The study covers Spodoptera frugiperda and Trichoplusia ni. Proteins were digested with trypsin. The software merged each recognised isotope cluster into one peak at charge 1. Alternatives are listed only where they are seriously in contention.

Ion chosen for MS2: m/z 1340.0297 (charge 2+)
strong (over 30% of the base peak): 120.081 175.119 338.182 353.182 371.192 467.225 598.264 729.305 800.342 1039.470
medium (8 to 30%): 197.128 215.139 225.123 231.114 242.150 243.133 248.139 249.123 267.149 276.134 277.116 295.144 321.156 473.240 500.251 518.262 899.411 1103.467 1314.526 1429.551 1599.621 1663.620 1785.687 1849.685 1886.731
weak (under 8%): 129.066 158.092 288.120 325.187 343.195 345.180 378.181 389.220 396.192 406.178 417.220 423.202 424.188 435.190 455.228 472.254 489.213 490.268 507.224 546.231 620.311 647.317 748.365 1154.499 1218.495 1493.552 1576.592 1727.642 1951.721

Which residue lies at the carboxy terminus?
That is arginine (R).

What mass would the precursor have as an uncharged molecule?
It is 2678.045 Da, since (m/z − 1.00728) × 2 gives that value.

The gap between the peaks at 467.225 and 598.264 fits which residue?
It works out to 131.039, which fits methionine (M) (residue mass 131.040).

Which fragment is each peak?
175.12 (y_1 +R), 338.18 (y_2 +Y), 467.23 (y_3 +E), 598.26 (y_4 +M), 729.31 (y_5 +M), 800.34 (y_6 +A), 899.41 (y_7 +V), 1103.47 (y_9 +GM(+15.99)), 1218.50 (y_10 +D), 1493.55 (y_12 +DC(+57.02)), 243.13 (b_2 +EL), 371.19 (b_3 +Q), 518.26 (b_4 +F), 1039.47 (b_9), 1576.59 (b_13), 158.09 (y_1-NH3), 321.16 (y_2-NH3), 1154.50 (y_10-CH4SO), 1314.53 (y_11-CH4SO), 1429.55 (y_12-CH4SO), 1663.62 (y_14-CH4SO), 1849.69 (y_16-CH4SO), 225.12 (b_2-H2O), 353.18 (b_3-H2O), 500.25 (b_4-H2O), 647.32 (b_5-H2O), 748.37 (b_6-H2O), 215.14 (a_2), 343.20 (a_3), 490.27 (a_4), 231.11 (internal-FT-H2O), 242.15 (internal-LQ), 248.14 (internal-QF-CO), 249.12 (internal-FT), 267.15 (internal-FF-CO), 276.13 (internal-QF), 288.12 (internal-TGE), 295.14 (internal-FF), 378.18 (internal-FFT-H2O), 389.22 (internal-LQF), 396.19 (internal-FFT), 423.20 (internal-QFF), 435.19 (internal-FTGE), 120.08 (imm(F))

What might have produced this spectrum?
ELQFFTGESM(+15.99)DC(+57.02)DGM(+15.99)VAMMEYR
Match confidence: high, 99%
Also possible: none in contention

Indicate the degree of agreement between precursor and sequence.
Error in ppm: -0.7 (calculated m/z 1340.0306).